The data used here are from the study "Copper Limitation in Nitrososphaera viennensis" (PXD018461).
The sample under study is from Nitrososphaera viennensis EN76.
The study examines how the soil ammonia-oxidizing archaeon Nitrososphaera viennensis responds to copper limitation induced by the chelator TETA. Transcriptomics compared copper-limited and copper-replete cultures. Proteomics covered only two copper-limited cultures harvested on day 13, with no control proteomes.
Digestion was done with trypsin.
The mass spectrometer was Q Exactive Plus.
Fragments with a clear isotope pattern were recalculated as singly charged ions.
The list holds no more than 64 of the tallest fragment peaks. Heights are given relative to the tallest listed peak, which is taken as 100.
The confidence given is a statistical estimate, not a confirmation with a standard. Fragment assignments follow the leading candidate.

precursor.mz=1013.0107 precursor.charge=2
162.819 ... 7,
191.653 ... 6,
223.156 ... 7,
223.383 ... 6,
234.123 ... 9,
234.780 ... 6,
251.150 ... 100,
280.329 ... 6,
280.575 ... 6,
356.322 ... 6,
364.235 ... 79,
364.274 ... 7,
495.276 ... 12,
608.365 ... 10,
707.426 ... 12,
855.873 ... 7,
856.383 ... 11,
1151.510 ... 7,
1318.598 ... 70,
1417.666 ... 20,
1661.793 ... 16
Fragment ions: 1318.598 (y12), 1417.666 (y13), 1661.793 (y15), 251.150 (b2), 364.235 (b3), 495.276 (b4), 608.365 (b5), 707.426 (b6), 223.156 (a2)
Peptide call: IHLMLVGGNYMGNHELAR, probability 90%
Modifications: none
Chemical formula: C88H141N27O24S2
Monoisotopic mass: 2024.0084 Da
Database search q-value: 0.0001
From protein: Uncharacterized protein (NVIE_014250, A0A060HK41)
Protein's organism: Nitrososphaera viennensis
Measured neutral mass: 2024.007 Da
Residues whose order the peaks leave open: I1-H2, G7-R18